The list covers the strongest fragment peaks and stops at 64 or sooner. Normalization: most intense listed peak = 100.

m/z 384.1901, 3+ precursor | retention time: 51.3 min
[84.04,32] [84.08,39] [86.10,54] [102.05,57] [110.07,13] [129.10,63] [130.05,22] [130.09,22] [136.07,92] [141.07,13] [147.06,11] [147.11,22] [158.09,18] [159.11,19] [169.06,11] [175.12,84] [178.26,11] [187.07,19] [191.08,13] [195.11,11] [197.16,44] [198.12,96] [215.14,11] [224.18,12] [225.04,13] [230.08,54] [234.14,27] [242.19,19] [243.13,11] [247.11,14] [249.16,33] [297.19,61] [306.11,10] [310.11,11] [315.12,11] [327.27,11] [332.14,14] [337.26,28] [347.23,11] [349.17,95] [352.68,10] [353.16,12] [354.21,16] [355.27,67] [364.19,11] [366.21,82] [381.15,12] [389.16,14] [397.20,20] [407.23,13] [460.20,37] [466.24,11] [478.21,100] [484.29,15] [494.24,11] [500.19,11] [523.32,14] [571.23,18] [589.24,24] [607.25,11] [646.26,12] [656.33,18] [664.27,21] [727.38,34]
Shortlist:
1. LYM(+15.99)AGDHISK	99%
Modifications: oxidation on M3 | Monoisotopic mass: 1149.5488 Da | Precursor error: -0.3 ppm | Explained intensity: 25% | Cleavages seen: 6 of 9
Assigned peaks: immonium K-NH3 84.08; immonium L/I 86.10; immonium H 110.07; y1-H2O 129.10; y1-NH3 130.09; immonium Y 136.07; y1 147.11; y2 234.14; a2 249.16; y3 347.23; y7++ 364.19; y4 484.29; y6 656.33; y7 727.38

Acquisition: Sample conditions: organism: Saccharomyces cerevisiae. The proteins underwent trypsin digestion. Fragmentation was done with HCD.